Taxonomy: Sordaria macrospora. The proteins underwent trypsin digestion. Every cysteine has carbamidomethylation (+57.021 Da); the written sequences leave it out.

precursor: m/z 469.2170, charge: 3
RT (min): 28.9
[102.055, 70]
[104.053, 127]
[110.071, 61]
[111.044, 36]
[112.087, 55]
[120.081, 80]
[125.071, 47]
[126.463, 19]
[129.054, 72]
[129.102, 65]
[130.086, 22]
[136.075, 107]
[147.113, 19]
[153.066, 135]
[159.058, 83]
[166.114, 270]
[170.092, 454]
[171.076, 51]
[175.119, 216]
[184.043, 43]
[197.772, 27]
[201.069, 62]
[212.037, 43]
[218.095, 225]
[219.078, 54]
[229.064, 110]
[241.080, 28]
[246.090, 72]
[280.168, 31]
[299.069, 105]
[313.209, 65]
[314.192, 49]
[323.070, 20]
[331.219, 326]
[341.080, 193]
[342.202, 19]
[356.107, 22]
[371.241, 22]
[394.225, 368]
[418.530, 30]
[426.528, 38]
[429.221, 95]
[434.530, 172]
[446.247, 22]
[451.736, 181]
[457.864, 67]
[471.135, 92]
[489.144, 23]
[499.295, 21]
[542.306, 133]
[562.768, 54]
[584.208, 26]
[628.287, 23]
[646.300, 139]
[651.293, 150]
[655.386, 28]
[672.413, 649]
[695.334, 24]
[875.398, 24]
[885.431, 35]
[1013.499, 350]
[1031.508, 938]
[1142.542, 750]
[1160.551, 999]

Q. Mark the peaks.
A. y9+ at 1160.551; y8+ at 1031.508; y9-H2O+ at 1142.542; y5+ at 672.413; y6++ at 394.225; y8-H2O+ at 1013.499; y2+ at 331.219; y2++ at 166.114; a2+ at 218.095; y1+ at 175.119; y7++ at 451.736; y10++ at 646.300; y4-NH3+ at 542.306; imm(M) at 104.053; b2-NH3+ at 229.064; y3-NH3+ at 429.221; b2+ at 246.090; imm(E) at 102.055; y2-H2O+ at 313.209; imm(R-NH3) at 112.087; y2-NH3+ at 314.192; y7-NH3+ at 885.431; y4++ at 280.168; y5-NH3+ at 655.386; internal EEDD at 489.144; y3+ at 446.247; internal DIL at 342.202

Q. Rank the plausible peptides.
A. NMEEDDILDRR 99%

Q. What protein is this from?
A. Actin cytoskeleton-regulatory complex protein PAN1 (SMACR_05347, A0A8S8ZSI4), residues 694 to 704.

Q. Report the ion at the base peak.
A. m/z 1160.551 represents y9+, namely the last 9 residues (EEDDILDRR), charge 1+.

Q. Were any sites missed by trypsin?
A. Yes, 1; the enzyme did not cut after R10.